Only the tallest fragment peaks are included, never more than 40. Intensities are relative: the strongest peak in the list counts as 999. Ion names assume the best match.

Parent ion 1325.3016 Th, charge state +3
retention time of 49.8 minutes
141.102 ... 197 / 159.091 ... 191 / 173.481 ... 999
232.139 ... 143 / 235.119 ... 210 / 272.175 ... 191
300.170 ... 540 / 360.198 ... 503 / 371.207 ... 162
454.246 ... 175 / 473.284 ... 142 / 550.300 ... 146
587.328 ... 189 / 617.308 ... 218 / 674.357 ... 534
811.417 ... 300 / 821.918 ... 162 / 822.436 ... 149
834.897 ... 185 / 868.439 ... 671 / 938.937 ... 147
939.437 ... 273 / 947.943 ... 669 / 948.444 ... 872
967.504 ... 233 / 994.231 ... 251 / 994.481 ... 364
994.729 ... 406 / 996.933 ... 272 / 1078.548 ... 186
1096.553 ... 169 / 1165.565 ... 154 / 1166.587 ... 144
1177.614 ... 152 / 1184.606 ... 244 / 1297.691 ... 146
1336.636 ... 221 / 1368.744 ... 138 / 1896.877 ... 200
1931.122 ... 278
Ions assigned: imm. W = 159.091, y2 = 232.139, int PH = 235.119, a2 = 272.175, b2 = 300.170, y4 = 360.198, b3 = 371.207, b4-H2O = 454.246, y5 = 473.284, int PHTTL = 550.300, y6 = 587.328, b5-H2O = 617.308, y7 = 674.357, y8 = 811.417, y17-H3PO4²⁺ = 834.897, y9 = 868.439, y19-H3PO4²⁺ = 947.943, y19-H3PO4²⁺ isotope = 948.444, y10 = 967.504, y19²⁺ = 996.933, y11-H2O = 1078.548, y11 = 1096.553, y12-H3PO4 = 1165.565, b10-H2O = 1166.587, b10 = 1184.606, b11 = 1297.691, y14-H3PO4 = 1336.636, b12 = 1368.744
Proposed peptide: LWATYPHTTLLASGEAVGLPEGQFGNS(+79.97)EVGHSNIGAGR [0.90]
Modifications: phosphorylation on S27
Calculated mass: 3972.8796 Da
Bond coverage: 15 of 37
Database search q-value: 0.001
Source protein: 2,3-bisphosphoglycerate-independent phosphoglycerate mutase (gpmI, T0D0V9)
Neutral mass: 3972.883 Da

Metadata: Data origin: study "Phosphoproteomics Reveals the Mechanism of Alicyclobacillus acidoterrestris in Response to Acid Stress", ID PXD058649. Sample from Alicyclobacillus acidoterrestris. The study asks how the juice-spoilage bacterium Alicyclobacillus acidoterrestris responds to acid stress at the level of protein phosphorylation. Log-phase cells were moved into medium at pH 2.0, 2.5, 3.0 or 4.0 (control) for 20 or 60 minutes and analysed by quantitative phosphoproteomics. Conditions of this sample: material: cells; medium: AAM medium. Peptides were produced with trypsin as the protease. MS/MS on Q Exactive HF, fragmentation by HCD.